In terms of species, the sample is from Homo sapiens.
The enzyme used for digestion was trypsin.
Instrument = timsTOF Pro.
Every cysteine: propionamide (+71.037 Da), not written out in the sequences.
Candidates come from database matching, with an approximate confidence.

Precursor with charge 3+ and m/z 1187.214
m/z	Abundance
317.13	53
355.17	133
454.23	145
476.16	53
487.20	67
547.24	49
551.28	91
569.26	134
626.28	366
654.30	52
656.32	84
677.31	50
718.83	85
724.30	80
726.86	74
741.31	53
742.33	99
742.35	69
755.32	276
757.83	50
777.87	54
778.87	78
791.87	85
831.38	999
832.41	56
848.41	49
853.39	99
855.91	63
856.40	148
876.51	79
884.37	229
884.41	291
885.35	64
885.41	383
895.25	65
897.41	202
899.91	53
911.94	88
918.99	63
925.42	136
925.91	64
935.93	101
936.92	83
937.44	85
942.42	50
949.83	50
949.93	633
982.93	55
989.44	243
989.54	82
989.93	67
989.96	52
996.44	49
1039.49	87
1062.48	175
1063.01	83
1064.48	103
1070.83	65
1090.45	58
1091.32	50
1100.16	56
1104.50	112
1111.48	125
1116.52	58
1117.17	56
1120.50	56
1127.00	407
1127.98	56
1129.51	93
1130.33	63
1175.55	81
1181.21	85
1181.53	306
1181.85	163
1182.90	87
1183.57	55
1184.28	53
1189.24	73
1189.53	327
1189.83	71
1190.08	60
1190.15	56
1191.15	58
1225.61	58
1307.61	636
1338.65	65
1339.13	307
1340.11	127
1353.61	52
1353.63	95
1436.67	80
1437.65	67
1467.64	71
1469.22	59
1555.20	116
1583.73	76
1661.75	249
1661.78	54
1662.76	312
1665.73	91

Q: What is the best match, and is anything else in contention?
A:
- YVSSEGTEKEEIMVQGMPQEPVNIEEGDGYSK, probability 99%

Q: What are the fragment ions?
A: {"317.13": "internal-QGM", "454.23": "y4", "547.24": "b10-NH3^2", "551.28": "internal-PQEPV", "569.26": "y5", "626.28": "y6", "654.30": "y12^2", "718.83": "y13^2", "724.30": "b7", "742.33": "b13^2", "755.32": "y7", "791.87": "b14^2", "831.38": "y15^2", "855.91": "b15^2", "884.37": "y8", "884.41": "b16^2", "925.42": "y17^2", "949.93": "b17^2", "989.44": "y18^2", "989.93": "b18-NH3^2", "1062.48": "b19^2", "1070.83": "y29^3", "1104.50": "y20^2", "1111.48": "y10", "1127.00": "b20^2", "1175.55": "b21^2", "1181.21": "p-H2O^3", "1181.53": "p-NH3^3", "1307.61": "y12", "1338.65": "b24^2", "1436.67": "y13", "1661.75": "y15", "1662.76": "y15 M+1"}